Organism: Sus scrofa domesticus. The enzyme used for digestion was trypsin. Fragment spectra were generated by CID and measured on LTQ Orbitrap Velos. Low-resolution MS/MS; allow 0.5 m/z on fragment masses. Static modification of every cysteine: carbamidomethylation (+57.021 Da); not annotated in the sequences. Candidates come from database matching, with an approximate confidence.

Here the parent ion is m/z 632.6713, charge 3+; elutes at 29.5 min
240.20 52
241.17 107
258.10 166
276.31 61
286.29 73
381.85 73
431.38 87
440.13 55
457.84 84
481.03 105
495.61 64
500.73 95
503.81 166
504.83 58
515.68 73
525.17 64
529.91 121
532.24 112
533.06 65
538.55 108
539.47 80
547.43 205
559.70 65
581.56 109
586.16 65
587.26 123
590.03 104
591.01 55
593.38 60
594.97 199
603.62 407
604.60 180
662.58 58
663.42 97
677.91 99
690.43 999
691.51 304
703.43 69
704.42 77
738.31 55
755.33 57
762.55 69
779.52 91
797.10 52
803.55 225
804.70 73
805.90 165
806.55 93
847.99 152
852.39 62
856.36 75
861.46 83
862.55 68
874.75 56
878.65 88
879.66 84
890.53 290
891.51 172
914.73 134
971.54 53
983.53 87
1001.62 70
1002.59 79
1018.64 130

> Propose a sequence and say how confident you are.
WVEKHVVQSISAQQEK
Posterior probability: 0.99
Next best: none found

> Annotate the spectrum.
276.31 y2 +EK; 690.43 y6; 803.55 y7 +I; 890.53 y8 +S; 1018.64 y9 +Q; 805.90 y14^2+; 286.29 b2 +WV; 779.52 b6; 878.65 b7 +V; 503.81 b8^2+ +Q; 547.43 b9^2+ +S; 1001.62 y9-NH3; 663.42 b5-NH3; 762.55 b6-NH3; 861.46 b7-NH3; 538.55 b9-H2O^2+; 594.97 b10-H2O^2+; 603.62 b10^2+ or y5; 691.51 y6 iso1; 804.70 y7 iso1; 891.51 y8 iso1